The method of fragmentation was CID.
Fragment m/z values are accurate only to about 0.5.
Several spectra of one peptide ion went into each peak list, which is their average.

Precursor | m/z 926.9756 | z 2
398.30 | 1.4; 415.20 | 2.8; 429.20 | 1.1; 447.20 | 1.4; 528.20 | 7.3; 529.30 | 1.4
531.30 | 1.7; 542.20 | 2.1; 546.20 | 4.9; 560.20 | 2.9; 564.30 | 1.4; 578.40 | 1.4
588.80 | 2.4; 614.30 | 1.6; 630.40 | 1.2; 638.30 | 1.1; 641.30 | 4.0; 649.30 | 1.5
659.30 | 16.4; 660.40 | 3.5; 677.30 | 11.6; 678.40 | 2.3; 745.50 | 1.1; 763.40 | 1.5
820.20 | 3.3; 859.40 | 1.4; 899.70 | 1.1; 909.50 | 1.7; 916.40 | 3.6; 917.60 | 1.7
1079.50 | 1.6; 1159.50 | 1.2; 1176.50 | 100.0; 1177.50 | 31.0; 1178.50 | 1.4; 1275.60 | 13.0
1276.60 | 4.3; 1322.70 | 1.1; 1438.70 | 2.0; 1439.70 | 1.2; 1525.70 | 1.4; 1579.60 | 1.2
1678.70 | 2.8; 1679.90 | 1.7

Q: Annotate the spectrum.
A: 859.40 -> y7 | 916.40 -> y8 +G | 1176.50 -> y10 +PY | 588.80 -> y10++ | 1275.60 -> y11 +V | 820.20 -> y14++ +LSY | 415.20 -> b4 | 677.30 -> b6 +YV | 1678.70 -> b15 | 560.20 -> b5-H2O | 659.30 -> b6-H2O | 660.40 -> b6-H2O iso1 | 678.40 -> b6 iso1 | 917.60 -> y8 iso1 | 1177.50 -> y10 iso1 | 1276.60 -> y11 iso1

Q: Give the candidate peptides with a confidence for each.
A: TLLSYVPYGNDVQEVR (near certain, 99%)

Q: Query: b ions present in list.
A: b4, b6 and b15.